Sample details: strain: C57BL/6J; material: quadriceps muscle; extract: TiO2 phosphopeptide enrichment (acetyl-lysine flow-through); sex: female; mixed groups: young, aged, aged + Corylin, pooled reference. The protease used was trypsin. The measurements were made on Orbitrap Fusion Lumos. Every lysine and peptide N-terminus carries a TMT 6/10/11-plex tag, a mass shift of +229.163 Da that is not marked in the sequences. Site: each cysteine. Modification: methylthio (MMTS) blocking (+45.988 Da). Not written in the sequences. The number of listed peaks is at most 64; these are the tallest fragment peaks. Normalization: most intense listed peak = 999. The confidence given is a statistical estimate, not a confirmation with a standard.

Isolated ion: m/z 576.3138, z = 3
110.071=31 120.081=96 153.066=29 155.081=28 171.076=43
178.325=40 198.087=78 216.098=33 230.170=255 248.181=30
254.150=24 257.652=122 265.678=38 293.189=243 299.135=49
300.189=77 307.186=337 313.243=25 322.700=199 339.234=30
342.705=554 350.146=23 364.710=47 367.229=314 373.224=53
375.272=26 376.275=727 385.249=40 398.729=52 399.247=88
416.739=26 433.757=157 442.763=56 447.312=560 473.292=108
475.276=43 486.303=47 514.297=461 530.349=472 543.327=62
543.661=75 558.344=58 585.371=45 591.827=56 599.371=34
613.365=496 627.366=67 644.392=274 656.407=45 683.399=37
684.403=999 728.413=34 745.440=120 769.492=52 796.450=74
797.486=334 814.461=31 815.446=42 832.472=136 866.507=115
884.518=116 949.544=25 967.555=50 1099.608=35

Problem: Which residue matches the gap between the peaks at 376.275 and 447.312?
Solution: The residue mass of alanine (A) is 71.037, which matches the gap of 71.037.

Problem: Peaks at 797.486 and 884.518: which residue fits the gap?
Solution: Subtraction gives 87.032, which matches the residue mass of serine (S) (87.032).

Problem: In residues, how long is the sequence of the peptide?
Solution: 11 residues long.

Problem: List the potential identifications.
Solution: HFVALSTNT[Phospho]AK (firm)

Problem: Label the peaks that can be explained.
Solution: imm H 110.071 | imm F 120.081 | internal TN-H2O 198.087 | internal TN 216.098 | whole tag 230.170 | b2^2 257.652 | y3-H3PO4^2 265.678 | b3^2 307.186 | y4-H3PO4^2 322.700 | a1 339.234 | b4^2 342.705 | b1 367.229 | y5-H3PO4^2 373.224 | y1 376.275 | b5^2 399.247 | y6-H3PO4^2 416.739 | b6-H2O^2 433.757 | b6^2 442.763 | y2 447.312 | a2 486.303 | b2 514.297 | y3-H3PO4 530.349 | a3 585.371 | b9-H3PO4^2 591.827 | b3 613.365 | y4-H3PO4 644.392 | a4 656.407 | b4 684.403 | y5-H3PO4 745.440 | a5 769.492 | b5 797.486 | y6-H3PO4 832.472 | b6-H2O 866.507 | b6 884.518 | b7-H2O 967.555 | b8 1099.608

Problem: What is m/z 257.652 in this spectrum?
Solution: Ion: b2^2. m/z: 257.652. Corresponds to the first 2 residues (HF), charge 2+.

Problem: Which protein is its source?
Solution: Glucose-6-phosphate isomerase (Gpi, P06745), residues 242 to 252; number of other genes with the same peptide: 1.

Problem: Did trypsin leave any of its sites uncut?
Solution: Missed sites: 0.